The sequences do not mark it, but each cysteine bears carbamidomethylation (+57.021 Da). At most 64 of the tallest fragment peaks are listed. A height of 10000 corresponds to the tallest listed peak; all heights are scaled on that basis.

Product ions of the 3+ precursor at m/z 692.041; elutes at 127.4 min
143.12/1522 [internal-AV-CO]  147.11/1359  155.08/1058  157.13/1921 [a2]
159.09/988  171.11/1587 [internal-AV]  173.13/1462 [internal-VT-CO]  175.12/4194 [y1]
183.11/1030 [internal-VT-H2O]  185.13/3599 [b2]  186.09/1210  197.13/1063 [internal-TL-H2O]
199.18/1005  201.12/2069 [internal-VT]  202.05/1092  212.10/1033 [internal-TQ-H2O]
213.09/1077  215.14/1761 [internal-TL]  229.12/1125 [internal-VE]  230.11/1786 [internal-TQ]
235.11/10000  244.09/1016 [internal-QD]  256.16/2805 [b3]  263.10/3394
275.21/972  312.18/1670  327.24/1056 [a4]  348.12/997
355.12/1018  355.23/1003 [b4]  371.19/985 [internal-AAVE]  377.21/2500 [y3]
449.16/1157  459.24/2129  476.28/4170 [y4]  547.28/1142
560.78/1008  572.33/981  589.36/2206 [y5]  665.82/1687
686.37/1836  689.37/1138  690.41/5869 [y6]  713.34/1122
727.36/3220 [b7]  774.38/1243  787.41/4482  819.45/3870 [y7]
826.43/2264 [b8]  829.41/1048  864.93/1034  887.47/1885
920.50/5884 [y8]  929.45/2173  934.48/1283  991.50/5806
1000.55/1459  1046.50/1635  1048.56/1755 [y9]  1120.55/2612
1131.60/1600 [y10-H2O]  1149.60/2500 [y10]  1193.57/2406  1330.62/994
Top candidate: IAAVEQDVVTQTETLVTTR (near certain)
Elemental formula: C88H152N24O33
Theoretical neutral mass: 2073.0954 Da
Explained intensity: 50%
Neutral mass: 2073.101 Da

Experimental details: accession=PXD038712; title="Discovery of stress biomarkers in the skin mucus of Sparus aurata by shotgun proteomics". Sample: Sparus aurata. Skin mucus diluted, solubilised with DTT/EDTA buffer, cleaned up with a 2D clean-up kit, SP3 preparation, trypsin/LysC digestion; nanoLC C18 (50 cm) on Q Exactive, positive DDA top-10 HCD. Experimental condition: material: skin mucus; treatment: hypoxia. Digestion of the proteins employed trypsin. Acquisition instrument: Q Exactive.